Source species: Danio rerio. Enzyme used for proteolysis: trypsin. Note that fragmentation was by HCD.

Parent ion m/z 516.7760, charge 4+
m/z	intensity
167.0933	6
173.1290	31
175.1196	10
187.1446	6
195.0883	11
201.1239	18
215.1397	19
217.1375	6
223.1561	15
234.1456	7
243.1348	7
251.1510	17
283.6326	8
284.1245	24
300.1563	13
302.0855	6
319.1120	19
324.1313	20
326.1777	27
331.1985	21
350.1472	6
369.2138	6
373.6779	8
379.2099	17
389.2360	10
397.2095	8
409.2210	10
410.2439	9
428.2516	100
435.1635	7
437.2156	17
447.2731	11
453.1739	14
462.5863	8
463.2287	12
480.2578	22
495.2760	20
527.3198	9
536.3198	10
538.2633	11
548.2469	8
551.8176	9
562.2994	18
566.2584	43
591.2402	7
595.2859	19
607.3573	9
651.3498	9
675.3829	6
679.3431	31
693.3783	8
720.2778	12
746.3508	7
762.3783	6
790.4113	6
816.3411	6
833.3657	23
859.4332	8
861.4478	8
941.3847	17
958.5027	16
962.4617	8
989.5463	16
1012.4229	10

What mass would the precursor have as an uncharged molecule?
M = (m/z − 1.00728) × 4 = 2063.075 Da.

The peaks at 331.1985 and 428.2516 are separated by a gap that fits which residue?
The observed gap, 97.0531, agrees with the residue mass of proline (P), 97.0528.

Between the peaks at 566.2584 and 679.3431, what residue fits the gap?
That is a gap of 113.0847, so it matches leucine or isoleucine (L/I) (residue mass 113.0841).

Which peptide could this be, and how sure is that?
LEGHELPADLPDHLVPPSK
Match confidence: secure, 99%

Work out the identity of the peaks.
234.1456  y_2 +SK
331.1985  y_3 +P
428.2516  y_4 +P
527.3198  y_5 +V
389.2360  y_7^2+ +HL
989.5463  y_9 +PD
495.2760  y_9^2+
551.8176  y_10^2+ +L
693.3783  y_13^2+ +PAD
462.5863  y_13^3+
243.1348  b_2 +LE
300.1563  b_3 +G
437.2156  b_4 +H
566.2584  b_5 +E
283.6326  b_5^2+
679.3431  b_6 +L
962.4617  b_9 +PAD
410.2439  y_4-H2O
548.2469  b_5-H2O
215.1397  a_2
409.2210  a_4
538.2633  a_5
651.3498  a_6
167.0933  int GH-CO
195.0883  int GH
223.1561  int HL-CO
251.1510  int HL
284.1245  int PAD
324.1313  int EGH
350.1472  int PDH
397.2095  int LPAD
447.2731  int HLVP
453.1739  int EGHE
463.2287  int LPDH
562.2994  int PDHLV